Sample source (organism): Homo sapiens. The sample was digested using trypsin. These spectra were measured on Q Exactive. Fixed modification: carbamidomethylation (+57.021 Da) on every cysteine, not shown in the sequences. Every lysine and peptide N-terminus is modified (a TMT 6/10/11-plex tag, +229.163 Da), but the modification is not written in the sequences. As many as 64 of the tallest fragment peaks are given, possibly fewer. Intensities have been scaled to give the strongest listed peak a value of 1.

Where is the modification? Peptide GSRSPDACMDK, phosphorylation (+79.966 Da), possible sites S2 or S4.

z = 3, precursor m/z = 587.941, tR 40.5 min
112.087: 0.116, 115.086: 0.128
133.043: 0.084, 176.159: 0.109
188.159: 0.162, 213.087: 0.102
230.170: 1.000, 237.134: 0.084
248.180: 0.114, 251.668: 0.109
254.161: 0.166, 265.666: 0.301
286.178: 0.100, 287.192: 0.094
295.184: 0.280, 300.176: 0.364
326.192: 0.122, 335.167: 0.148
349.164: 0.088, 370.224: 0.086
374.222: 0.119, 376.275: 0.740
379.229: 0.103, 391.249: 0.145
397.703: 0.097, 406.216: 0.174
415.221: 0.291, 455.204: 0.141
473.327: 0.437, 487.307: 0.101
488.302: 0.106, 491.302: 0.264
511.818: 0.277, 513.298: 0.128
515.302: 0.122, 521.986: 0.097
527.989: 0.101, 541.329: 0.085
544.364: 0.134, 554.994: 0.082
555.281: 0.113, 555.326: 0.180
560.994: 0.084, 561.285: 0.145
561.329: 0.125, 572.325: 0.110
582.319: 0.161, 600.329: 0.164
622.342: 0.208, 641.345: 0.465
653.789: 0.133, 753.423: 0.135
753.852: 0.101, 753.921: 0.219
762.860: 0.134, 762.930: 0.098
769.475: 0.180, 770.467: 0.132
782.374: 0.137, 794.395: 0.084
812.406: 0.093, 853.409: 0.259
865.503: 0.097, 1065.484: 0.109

b3^2+ at 265.666 and b2 at 374.222 can be matched with the modification on S4, but not with it on S2. site: S4 | peptide: GSRS[+79.9663]PDACMDK.

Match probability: 0.99
Peak labels: tag ion 230.170; y1 376.275; b4-98^2+ 300.176; b3^2+ 265.666; y2 491.302; y5 853.409; y3 622.342; b6-98^2+ 406.216; b6^2+ 455.204; y4 782.374; b3-17 513.298; b2 374.222; Imm-R-17 112.087; p-98^3+ 555.281; y7 1065.484; b1 287.192; b4^2+ 349.164; Imm-C(cam) 133.043